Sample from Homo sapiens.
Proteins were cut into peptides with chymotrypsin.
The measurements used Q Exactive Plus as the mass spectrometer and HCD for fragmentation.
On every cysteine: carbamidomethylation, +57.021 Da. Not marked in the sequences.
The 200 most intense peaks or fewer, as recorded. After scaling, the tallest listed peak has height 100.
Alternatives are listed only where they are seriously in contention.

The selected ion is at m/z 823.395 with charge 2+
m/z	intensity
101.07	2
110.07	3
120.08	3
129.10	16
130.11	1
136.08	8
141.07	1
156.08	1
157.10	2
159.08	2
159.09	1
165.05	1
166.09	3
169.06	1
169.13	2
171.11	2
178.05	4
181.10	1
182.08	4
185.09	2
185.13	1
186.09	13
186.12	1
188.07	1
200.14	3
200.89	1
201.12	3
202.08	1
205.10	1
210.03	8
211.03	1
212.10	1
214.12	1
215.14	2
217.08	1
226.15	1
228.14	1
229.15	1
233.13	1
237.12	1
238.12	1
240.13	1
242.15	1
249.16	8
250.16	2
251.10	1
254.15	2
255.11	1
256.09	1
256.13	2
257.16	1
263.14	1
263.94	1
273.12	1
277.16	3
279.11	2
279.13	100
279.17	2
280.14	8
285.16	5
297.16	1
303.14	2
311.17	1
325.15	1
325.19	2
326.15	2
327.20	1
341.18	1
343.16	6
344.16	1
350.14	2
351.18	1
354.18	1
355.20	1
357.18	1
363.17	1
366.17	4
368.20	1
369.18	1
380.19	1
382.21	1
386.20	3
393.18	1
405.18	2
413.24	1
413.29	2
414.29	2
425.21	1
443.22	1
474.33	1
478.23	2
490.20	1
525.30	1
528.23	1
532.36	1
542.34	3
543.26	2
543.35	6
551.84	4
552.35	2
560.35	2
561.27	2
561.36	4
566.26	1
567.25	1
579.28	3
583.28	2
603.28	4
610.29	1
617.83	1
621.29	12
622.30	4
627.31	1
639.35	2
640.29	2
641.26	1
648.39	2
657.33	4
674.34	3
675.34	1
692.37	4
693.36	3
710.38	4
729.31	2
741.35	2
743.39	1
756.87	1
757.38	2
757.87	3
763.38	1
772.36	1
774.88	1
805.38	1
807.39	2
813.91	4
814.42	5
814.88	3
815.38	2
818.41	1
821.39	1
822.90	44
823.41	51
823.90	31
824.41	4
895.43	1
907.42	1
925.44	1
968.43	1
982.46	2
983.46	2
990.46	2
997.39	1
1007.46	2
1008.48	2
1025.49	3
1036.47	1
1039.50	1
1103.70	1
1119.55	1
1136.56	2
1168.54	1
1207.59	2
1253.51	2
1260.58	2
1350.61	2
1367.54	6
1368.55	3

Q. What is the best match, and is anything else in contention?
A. ANVTGPVANSNPTGSPY
Reliability: firm

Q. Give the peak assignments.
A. imm(Y) 136.08, int(TG-H2O) 141.07, int(SP-CO) 157.10, int(TG) 159.08, b2-NH3 169.06, int(VA) 171.11, y1 182.08, int(SP) 185.09, b2 186.09, int(NV-CO) 186.12, int(VT) 201.12, int(NS) 202.08, int(NP) 212.10, int(NV) 214.12, int(TGP-H2O) 238.12, int(GPV) 254.15, int(ANS-H2O) 255.11, int(TGP) 256.13, a3 257.16, int(ANS) 273.12, y2 279.13, y2 13C 280.14, b3 285.16, int(GPVA) 325.19, int(PTGS) 343.16, y3 366.17, b4-H2O 368.20, b4-NH3 369.18, int(PVAN) 382.21, b4 386.20, y4-H2O 405.18, b5-H2O 425.21, b5 443.22, int(PVANSN) 583.28, y6-H2O 603.28, y6 621.29, b7 639.35, b8-H2O 692.37, b8-NH3 693.36, b8 710.38, b9-NH3 807.39, prec-NH3²⁺ 814.88, prec-NH3²⁺ 13C 815.38, b11-NH3 1008.48, b11 1025.49, y13 1260.58, b15-NH3 1350.61